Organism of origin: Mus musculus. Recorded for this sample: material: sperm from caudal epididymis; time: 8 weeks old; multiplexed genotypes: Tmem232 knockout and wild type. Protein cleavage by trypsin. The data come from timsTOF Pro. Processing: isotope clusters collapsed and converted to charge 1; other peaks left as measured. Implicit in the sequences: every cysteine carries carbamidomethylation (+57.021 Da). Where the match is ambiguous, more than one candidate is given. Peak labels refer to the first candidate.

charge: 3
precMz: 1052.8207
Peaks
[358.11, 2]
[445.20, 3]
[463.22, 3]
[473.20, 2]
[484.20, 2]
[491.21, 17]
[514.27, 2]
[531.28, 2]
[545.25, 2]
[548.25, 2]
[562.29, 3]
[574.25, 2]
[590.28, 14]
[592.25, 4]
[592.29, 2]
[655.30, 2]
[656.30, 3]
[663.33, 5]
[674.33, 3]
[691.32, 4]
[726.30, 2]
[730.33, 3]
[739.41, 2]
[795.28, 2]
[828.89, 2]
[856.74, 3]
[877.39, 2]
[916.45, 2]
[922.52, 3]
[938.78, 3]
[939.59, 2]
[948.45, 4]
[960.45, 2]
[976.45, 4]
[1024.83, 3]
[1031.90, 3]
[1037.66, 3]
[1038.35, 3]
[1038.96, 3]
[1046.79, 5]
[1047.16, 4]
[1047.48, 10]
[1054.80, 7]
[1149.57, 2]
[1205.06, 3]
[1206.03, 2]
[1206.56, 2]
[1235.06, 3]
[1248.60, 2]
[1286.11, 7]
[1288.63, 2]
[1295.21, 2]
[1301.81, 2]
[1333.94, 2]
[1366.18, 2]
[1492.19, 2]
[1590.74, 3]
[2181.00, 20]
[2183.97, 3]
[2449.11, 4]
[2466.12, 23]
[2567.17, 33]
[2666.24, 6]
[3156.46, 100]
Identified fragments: 1590.74: y14, 916.45: y16(2+), 1047.48: y18(2+), 2181.00: y19, 1205.06: y21(2+), 2466.12: y22, 2567.17: y23, 2666.24: y24, 491.21: b4, 590.28: b5, 691.32: b6, 976.45: b9, 1038.96: y18-NH3(2+), 2449.11: y22-NH3, 473.20: b4-H2O, 730.33: b7-H2O, 463.22: a4, 663.33: a6, 1047.16: p-NH3(3+), 3156.46: p
First choice: VDEFVTGN(deam)LSFDQINQAFDLMHSGDSIR
Probability correct: 85%
Alternatives: other - 15%
Modifications: deamidation on N8 | Monoisotopic mass: 3155.4506 Da | Share of listed intensity explained: 69% | Bonds covered: 8 of 27 | Taxon: Mus musculus | Neutral mass: 3155.440 Da | Residues the ladder does not order: V1-F4, N8-L9, F11-D12, Q13-I14, N15-R28